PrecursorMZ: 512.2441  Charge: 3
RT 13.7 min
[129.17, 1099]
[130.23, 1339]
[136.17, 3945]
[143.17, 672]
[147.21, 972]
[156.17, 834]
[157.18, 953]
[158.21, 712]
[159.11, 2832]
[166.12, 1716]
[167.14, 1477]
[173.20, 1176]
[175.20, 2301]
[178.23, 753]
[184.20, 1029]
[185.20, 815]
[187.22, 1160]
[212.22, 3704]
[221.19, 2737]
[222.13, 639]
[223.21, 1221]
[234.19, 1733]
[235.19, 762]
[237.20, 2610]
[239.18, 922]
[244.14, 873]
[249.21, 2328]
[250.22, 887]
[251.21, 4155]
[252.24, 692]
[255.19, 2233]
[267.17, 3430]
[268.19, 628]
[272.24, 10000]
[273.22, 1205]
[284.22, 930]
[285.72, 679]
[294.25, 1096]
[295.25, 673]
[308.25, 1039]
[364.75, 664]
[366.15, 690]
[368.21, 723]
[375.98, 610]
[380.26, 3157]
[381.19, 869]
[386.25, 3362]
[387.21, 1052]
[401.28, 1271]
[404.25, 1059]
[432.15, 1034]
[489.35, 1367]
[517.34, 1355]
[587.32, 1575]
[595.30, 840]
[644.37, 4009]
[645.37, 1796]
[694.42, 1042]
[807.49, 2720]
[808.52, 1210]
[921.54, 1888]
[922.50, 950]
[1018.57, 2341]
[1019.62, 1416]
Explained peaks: 175.20 y1 +R, 272.24 y2 +P, 401.28 y3 +E, 587.32 y4 +W, 294.25 y4(2+), 644.37 y5 +G, 807.49 y6 +Y, 404.25 y6(2+), 921.54 y7 +N, 1018.57 y8 +P, 386.25 y9(3+) +H, 251.21 b2 +LH, 380.26 b3 +E, 517.34 b4 +H, 364.75 b6(2+) +PN, 157.18 y1-18, 255.19 y2-17, 223.21 a2, 489.35 a4, 136.17 immonium Y, 159.11 immonium W, 381.19 b3 13C, 645.37 y5 13C, 808.52 y6 13C, 922.50 y7 13C, 1019.62 y8 13C
Best hit: LHEHPNYGWEPR (near certain)
Calculated mass: 1533.7113 Da; Order not fixed by the main ion series: L1-H2

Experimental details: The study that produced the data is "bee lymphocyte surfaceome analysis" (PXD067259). Source species: Apis mellifera. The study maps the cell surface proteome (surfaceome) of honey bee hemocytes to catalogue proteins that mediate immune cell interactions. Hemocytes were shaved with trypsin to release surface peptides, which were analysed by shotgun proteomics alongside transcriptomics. Recorded for this sample: material: hemocytes; extract: cell-surface tryptic shaving peptides. Enzyme used for proteolysis: trypsin. Setup: Orbitrap Exploris 240, HCD. Fragments were measured at unit resolution, so match them within 0.5 m/z.